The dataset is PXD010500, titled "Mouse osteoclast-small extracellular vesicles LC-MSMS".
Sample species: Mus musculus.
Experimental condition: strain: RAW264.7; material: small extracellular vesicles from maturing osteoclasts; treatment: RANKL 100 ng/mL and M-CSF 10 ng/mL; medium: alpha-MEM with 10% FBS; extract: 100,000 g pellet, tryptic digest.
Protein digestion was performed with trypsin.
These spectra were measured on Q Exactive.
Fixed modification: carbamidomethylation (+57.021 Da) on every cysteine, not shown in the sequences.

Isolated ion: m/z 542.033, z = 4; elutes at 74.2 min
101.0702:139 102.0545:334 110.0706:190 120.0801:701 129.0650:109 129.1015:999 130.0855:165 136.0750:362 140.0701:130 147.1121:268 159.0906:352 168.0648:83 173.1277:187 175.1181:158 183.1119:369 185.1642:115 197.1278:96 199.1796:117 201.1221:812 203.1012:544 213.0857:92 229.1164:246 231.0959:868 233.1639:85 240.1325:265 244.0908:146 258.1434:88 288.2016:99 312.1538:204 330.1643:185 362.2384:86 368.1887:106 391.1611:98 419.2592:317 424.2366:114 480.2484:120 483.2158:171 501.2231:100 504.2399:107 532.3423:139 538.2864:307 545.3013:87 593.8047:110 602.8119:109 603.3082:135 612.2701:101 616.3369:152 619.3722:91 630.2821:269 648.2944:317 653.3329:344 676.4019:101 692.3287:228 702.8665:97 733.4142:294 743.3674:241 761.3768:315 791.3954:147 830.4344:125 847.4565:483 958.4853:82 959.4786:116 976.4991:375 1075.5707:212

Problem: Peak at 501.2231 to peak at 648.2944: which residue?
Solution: Taking the difference yields 147.0713, in agreement with phenylalanine (F), residue mass 147.0684.

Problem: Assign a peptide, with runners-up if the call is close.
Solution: EKGADFLVTEVENGGSLGSKK, 0.99

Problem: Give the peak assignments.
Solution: 147.11 y1+; 362.24 y3+; 419.26 y4+; 532.34 y5+; 619.37 y6+; 676.40 y7+; 733.41 y8+; 847.46 y9+; 424.24 y9++; 976.50 y10+; 1075.57 y11+; 538.29 y11++; 602.81 y12++; 653.33 y13++; 702.87 y14++; 258.14 b2+; 501.22 b5+; 648.29 b6+; 761.38 b7+; 129.10 y1-H2O+; 130.09 y1-NH3+; 830.43 y9-NH3+; 958.49 y10-H2O+; 959.48 y10-NH3+; 480.25 y10-NH3++; 593.80 y12-H2O++; 240.13 b2-H2O+; 368.19 b4-H2O+; 483.22 b5-H2O+; 630.28 b6-H2O+; 743.37 b7-H2O+; 102.05 a1+; 101.07 internal-GA-CO; 129.07 internal-GA; 173.13 internal-VT-CO; 183.11 internal-VT-H2O; 201.12 internal-VT; 203.10 internal-TE-CO; 213.09 internal-TE-H2O; 229.12 internal-EV; 231.10 internal-TE; 244.09 internal-EN; 312.15 internal-VTE-H2O; 330.16 internal-VTE; 391.16 internal-GADF; 120.08 F immonium; 603.31 y12++ isotope

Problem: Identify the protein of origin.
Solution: Pyruvate kinase PKM (Pkm, P52480), residues 187 to 207.

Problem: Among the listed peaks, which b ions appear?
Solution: b2, b5, b6 and b7.

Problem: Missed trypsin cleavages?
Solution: 2 altogether: after K2 and K20.